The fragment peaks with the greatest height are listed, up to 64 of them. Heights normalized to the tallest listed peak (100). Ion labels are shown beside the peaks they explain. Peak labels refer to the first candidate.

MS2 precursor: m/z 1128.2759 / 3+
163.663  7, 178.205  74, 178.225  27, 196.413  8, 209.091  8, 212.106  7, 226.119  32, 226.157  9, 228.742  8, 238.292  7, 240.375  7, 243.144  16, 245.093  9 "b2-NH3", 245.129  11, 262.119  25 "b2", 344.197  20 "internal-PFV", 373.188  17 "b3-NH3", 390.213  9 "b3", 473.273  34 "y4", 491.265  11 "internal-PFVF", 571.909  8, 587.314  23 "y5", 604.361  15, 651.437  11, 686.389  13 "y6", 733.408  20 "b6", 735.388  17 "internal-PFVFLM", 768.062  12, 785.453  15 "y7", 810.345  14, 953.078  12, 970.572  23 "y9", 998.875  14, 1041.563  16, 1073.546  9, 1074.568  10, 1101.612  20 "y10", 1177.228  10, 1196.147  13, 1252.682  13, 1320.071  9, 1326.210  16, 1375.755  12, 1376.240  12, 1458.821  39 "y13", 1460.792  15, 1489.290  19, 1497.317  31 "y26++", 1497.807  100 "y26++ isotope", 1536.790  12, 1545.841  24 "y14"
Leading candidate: FNKPFVFLMIEQNTKSPLFMGKVVNPTQK (fairly high)
Chemical formula: C158H248N38O40S2; Theoretical neutral mass: 3381.7981 Da; Mass error: +2.3 ppm; Intensity explained: 49%; Measured neutral mass: 3381.806 Da

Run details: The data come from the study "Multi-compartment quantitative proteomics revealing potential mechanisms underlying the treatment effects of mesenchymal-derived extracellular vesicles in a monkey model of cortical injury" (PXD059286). Organism(s): Macaca mulatta. Sample details: material: depleted plasma; health: cortical injury of primary motor cortex; time: 14 days after injury (before second infusion). Cleaved with trypsin. Precursors were fragmented using HCD; instrument: Orbitrap Fusion Lumos.